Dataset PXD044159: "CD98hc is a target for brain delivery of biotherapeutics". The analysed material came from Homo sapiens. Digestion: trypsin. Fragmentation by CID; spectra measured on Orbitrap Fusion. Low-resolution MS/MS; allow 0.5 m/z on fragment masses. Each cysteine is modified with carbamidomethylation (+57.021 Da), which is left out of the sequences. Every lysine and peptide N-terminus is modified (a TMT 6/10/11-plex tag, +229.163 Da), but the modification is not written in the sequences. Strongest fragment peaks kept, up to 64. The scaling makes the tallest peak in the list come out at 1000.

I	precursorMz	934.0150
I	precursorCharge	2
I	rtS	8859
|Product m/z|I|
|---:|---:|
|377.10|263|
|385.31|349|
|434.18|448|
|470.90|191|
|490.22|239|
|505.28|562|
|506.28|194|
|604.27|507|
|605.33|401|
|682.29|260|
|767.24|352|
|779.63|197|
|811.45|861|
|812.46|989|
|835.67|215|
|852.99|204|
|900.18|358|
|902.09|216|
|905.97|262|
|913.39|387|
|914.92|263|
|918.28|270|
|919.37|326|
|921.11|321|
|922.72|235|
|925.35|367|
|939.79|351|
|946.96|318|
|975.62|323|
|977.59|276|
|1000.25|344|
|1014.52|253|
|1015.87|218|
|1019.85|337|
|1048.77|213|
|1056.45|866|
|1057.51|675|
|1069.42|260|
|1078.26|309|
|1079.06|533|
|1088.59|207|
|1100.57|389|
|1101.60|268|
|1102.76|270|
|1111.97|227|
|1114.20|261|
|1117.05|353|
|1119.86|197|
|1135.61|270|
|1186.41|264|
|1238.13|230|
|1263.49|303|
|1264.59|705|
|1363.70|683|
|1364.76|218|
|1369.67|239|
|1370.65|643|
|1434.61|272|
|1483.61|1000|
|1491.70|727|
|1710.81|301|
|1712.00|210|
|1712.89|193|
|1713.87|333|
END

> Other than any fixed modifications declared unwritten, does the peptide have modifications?
No modifications to list.

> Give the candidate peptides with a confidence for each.
FGAVYSSDEALIPIR (confident)

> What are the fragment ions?
ion	m/z
b1	377.10
y3	385.31
b2	434.18
b3	505.28
b3 13C	506.28
b4	604.27
y6 or y12²⁺	682.29
b5	767.24
y7	811.45
b8	1056.45
b8 13C	1057.51
y10	1100.57
y10 13C	1101.60
y11	1263.49
b11	1369.67

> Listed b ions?
b1, b2, b3, b4, b5, b8 and b11.

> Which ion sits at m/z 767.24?
m/z 767.24 is identified as b5, representing the first 5 residues (FGAVY), charge 1+.

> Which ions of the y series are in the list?
y3, y7, y10 and y11.